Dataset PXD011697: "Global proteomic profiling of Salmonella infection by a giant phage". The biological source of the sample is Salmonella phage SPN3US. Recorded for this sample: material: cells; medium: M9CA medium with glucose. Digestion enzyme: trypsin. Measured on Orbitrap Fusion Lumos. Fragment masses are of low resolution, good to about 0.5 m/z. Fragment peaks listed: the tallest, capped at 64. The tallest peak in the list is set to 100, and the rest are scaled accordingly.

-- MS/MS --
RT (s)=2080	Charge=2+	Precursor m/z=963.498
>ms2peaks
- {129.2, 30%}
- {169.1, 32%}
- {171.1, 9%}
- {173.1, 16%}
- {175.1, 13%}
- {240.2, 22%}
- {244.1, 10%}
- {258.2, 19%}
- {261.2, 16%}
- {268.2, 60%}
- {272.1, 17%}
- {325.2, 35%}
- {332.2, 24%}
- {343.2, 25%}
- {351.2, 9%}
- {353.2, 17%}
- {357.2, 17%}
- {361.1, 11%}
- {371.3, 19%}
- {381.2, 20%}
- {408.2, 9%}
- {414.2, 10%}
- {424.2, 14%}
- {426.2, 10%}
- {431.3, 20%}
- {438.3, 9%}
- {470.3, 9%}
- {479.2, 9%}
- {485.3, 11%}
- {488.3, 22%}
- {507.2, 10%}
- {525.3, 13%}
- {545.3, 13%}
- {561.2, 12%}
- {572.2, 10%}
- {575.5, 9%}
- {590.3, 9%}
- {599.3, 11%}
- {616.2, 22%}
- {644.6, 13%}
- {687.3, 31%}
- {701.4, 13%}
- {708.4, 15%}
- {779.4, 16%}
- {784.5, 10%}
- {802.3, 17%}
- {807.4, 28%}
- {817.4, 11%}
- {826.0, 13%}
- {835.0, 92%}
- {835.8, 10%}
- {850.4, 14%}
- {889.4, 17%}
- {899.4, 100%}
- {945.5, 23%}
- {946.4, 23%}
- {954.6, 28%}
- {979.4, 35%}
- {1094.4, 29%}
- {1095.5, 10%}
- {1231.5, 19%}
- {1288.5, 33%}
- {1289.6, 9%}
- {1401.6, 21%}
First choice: EKPAVLGHDEAAYAK[Carbamidomethyl]NR (65%) or other (35%)
Peak labels:
y1	175.1
y4	545.3
y5	708.4
y6	779.4
y7	850.4
y8	979.4
y9	1094.4
y10	1231.5
y10 2+	616.2
y11	1288.5
y12	1401.6
y12 2+	701.4
y15 2+	835.0
y16 2+	899.4
b2	258.2
b4	426.2
b5	525.3
b4-H2O	408.2
b5-H2O	507.2
precursor-H2O 2+	954.6
y9 isotope	1095.5
y11 isotope	1289.6